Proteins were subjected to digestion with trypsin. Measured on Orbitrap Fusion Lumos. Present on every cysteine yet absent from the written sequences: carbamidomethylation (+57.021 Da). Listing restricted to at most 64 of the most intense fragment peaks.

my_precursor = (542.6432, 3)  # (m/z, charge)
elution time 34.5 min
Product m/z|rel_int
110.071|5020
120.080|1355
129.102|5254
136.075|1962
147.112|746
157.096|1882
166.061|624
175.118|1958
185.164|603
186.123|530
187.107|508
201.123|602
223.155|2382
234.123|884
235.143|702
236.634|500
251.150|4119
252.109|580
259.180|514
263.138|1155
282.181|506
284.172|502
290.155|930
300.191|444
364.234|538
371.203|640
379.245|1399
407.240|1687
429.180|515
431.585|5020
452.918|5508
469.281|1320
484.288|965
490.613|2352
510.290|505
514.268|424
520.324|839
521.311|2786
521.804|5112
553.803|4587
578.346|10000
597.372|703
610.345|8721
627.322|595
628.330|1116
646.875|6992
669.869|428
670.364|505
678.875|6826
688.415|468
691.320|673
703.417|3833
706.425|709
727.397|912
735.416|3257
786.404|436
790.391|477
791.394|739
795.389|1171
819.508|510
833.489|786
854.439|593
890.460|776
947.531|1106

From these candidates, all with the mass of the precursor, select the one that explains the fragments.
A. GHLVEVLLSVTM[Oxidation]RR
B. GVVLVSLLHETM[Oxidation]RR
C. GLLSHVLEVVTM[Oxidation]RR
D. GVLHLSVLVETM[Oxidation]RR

D - GVLHLSVLVETM[Oxidation]RR. Looking at matched b and y ions, we get 4 for A, 4 for B, 3 for C and 12 for D.

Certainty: 99%
Peaks accounted for:
* 175.118 = y(1)
* 290.155 = y(4)++
* 510.290 = y(8)++
* 553.803 = y(9)++
* 610.345 = y(10)++
* 678.875 = y(11)++
* 452.918 = y(11)+++
* 735.416 = y(12)++
* 490.613 = y(12)+++
* 157.096 = b(2)
* 407.240 = b(4)
* 520.324 = b(5)
* 706.425 = b(7)
* 819.508 = b(8)
* 691.320 = y(5)-NH3
* 790.391 = y(6)-NH3
* 521.804 = y(9)-CH4SO++
* 578.346 = y(10)-CH4SO++
* 646.875 = y(11)-CH4SO++
* 669.869 = y(11)-H2O++
* 670.364 = y(11)-NH3++
* 703.417 = y(12)-CH4SO++
* 688.415 = b(7)-H2O
* 129.102 = a(2)
* 379.245 = a(4)
* 521.311 = parent-CH4SO+++
* 282.181 = internal LSV-H2O
* 300.191 = internal LSV
* 364.234 = internal LHL
* 110.071 = immonium H